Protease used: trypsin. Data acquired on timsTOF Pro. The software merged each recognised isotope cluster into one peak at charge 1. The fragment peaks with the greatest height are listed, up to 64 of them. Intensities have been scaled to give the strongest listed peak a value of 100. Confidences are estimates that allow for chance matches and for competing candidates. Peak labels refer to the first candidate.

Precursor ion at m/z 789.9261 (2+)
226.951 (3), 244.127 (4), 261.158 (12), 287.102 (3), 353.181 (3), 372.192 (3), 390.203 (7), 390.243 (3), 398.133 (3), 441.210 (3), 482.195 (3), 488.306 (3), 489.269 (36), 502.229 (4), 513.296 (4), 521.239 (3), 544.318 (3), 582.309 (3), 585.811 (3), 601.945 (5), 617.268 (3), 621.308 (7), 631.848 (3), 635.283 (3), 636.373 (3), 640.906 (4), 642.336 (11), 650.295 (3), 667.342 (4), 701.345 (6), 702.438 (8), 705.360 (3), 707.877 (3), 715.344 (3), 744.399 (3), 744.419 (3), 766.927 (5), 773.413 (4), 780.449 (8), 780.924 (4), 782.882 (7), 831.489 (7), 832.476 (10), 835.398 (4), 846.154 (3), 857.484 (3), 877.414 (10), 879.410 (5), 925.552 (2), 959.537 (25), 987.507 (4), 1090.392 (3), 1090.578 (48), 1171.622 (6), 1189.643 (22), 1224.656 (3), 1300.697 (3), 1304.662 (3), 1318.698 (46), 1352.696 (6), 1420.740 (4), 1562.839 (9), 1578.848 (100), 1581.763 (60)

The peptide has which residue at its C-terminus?
Lysine, written K.

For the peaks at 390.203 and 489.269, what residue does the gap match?
The separation is 99.066, consistent with valine (V) at residue mass 99.068.

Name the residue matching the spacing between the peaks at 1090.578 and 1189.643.
The spacing of 99.065 matches valine (V), whose residue mass is 99.068.

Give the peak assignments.
261.158  b2
372.192  b3-H2O
390.203  b3
488.306  y4
489.269  b4
702.438  y5
707.877  b11-H2O 2+
780.924  prec-H2O 2+
831.489  y6
877.414  b7
959.537  y7
1090.578  y8
1171.622  y9-H2O
1189.643  y9
1300.697  y10-H2O
1318.698  y10
1578.848  prec

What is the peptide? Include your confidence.
FLEVMQEK[+86.0368]VELK
Estimated confidence: strong, 85%
Close rivals: FLEVMQEKVELK[+86.0368] - very weak, 5%

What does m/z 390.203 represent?
At m/z 390.203 the ion is b3, which denotes the first 3 residues (FLE), charge 1+.

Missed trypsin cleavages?
None present.

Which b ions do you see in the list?
b2, b3, b4 and b7.

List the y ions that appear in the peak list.
y4, y5, y6, y7, y8, y9 and y10.